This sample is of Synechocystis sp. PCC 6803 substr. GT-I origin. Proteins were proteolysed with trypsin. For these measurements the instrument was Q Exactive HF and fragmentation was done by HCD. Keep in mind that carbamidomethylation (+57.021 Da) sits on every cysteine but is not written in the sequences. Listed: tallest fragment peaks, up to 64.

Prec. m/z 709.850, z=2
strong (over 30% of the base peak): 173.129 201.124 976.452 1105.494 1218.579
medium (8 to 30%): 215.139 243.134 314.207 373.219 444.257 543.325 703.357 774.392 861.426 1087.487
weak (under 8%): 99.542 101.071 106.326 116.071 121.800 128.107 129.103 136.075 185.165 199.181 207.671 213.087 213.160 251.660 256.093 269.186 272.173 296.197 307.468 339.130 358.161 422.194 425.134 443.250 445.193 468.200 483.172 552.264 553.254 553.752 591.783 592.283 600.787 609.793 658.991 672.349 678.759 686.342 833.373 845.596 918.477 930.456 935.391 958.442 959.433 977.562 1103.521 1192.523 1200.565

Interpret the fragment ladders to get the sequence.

The neutral mass of the precursor (m/z 709.850, 2+) is 1417.685 Da.

y ions, from the C-terminus, starting at water plus a proton (19.018):
y1 116.071: +97.053 = P
y2 272.173: +156.102 = R
y3 373.219: +101.046 = T
y4 444.257: +71.038 = A
y5 543.325: +99.068 = V
y6 703.357: +160.032 = C(+57.02)
y7 774.392: +71.035 = A
y8 861.426: +87.034 = S
y9 976.452: +115.026 = maybe D
y10 1105.494: +129.042 = E
y11 1218.579: +113.085 = L/I
Step from the final y ion to the whole peptide (MH+): 200.11 = a gap that may be L/I + S, or T + V (this step gives no order)

Beginning at a proton (1.007), read the b ions from the N-terminus:
b2 201.124: +200.117 = a gap that may be L/I + S, or T + V (this step gives no order)
b3 314.207: +113.083 = L/I
b4 443.250: +129.043 = E

These singly charged ions give only part of the sequence: [200.117 Da]LE[115.026 Da]SACVATRP. Mass does not tell L from I, so L stands for either.

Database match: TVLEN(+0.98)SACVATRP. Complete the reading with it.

TV weighs 200.116, for the gap of 200.117.
N(+0.98) weighs 115.027, for the gap of 115.026.
Total: 1417.687 Da calculated, 1417.685 Da from the precursor.

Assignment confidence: 99%
Annotation: 201.12 = b2, 173.13 = a2, 976.45 = y9, 1105.49 = y10, 1218.58 = y11, 243.13 = internal-LE, 774.39 = y7, 861.43 = y8, 444.26 = y4, 215.14 = internal-LE-CO, 314.21 = b3, 703.36 = y6, 543.33 = y5, 1087.49 = y10-H2O, 373.22 = y3, 609.79 = y11^2, 443.25 = b4, 272.17 = y2, 600.79 = y11-H2O^2, 213.16 = internal-VL, 296.20 = b3-H2O, 185.17 = internal-VL-CO, 116.07 = y1, 1200.57 = y11-H2O, 358.16 = internal-LEN(+0.98), 958.44 = y9-H2O, 959.43 = y9-NH3, 553.25 = y10^2, 445.19 = internal-LEN(+0.98)S